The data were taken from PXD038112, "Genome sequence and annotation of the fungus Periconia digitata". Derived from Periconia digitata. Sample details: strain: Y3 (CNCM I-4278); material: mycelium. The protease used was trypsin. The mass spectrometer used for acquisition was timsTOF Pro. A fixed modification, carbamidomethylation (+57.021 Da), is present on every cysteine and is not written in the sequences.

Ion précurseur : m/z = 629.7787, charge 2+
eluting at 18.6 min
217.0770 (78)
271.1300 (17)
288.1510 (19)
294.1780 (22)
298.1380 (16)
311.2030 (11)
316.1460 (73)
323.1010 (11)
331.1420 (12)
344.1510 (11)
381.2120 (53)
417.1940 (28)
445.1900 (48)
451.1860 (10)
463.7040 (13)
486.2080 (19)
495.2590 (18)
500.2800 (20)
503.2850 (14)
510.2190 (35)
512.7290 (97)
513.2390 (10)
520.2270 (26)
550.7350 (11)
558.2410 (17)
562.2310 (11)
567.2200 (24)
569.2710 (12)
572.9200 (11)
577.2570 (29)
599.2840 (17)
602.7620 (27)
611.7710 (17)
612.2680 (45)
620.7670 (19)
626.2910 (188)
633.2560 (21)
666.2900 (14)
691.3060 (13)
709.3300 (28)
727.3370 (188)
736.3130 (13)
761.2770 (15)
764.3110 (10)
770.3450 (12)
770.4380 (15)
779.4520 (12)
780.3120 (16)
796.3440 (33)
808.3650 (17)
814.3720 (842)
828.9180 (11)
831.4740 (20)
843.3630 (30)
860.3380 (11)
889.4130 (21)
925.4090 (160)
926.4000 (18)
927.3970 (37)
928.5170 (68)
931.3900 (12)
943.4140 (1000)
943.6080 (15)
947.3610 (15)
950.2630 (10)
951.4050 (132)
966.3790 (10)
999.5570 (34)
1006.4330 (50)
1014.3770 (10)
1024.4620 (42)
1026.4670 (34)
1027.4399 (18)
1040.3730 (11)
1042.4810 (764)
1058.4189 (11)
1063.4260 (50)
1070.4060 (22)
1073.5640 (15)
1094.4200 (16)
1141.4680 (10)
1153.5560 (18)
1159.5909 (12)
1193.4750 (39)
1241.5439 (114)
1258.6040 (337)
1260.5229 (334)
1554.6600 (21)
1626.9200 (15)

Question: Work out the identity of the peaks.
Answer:
mz,ion
217.08,b2+
288.15,a3+
294.18,y2+
298.14,b3-H2O+
316.15,b3+
381.21,y3+
417.19,a4+
445.19,b4+
463.70,y8-NH3++
495.26,y4+
512.73,y9-H2O++
513.24,y9-NH3++
577.26,y10-H2O++
620.77,parent-H2O++
626.29,y5+
709.33,y6-H2O+
727.34,y6+
736.31,a7+
764.31,b7+
814.37,y7+
860.34,b8-H2O+
925.41,y8-H2O+
926.40,y8-NH3+
943.41,y8+
947.36,b9-H2O+
1024.46,y9-H2O+
1042.48,y9+
1094.42,b10-H2O+

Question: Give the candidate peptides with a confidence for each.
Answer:
1. SEVESTMNSFK (99%)